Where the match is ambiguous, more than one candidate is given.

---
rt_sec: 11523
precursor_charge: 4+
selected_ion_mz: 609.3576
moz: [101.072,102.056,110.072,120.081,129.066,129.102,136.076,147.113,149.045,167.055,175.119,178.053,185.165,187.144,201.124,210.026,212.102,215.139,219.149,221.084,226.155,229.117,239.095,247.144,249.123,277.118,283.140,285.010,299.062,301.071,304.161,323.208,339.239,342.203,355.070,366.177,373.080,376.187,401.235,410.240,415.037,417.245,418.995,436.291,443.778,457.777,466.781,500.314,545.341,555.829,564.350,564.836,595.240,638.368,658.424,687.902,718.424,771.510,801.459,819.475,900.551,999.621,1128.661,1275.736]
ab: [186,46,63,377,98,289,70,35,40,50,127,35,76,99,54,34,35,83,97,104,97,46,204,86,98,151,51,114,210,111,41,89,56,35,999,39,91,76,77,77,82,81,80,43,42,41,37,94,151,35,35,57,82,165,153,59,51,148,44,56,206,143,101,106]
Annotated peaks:
101.072 → a2+
102.056 → immonium E
120.081 → immonium F
129.066 → b2+
175.119 → y1+
212.102 → int(PGG)
283.140 → int(PGGA)
304.161 → y2+
323.208 → int(PPK)
339.239 → int(PKI)
342.203 → int(VEL)
376.187 → int(VFE)
417.245 → y3+
436.291 → int(PPKI)
500.314 → y8++
545.341 → y4+
555.829 → y9-H2O++
564.350 → b6+
564.836 → y9++
638.368 → y10++
658.424 → y5+
687.902 → y11++
718.424 → b8+
771.510 → y6+
900.551 → y7+
999.621 → y8+
1128.661 → y9+
1275.736 → y10+
Candidates, best first:
1) GAPPKIPGGATLVFEVELLKIER [firm]
Mods: none | Monoisotopic mass: 2433.3995 Da | Precursor mass error: +0.7 ppm | Share of listed intensity explained: 42% | Observed mass: 2433.401 Da | Stretches of unproven order: G1-A2, P3-I6, P7-G8, G9-L12

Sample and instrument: The sample analysed here came from Homo sapiens. The study maps proteome changes in primary human peripheral blood mononuclear cells upon inflammatory stimulation and subsequent dexamethasone treatment. This dataset holds the cytoplasmic protein fraction of untreated control cells from three donors, each analysed as four subsamples with two runs each. Sample conditions: material: peripheral blood mononuclear cells; treatment: untreated control; extract: cytoplasmic proteins; method: LC-MS/MS, Q Exactive. The protein sample was treated with trypsin for digestion. MS2 fragmentation method: HCD.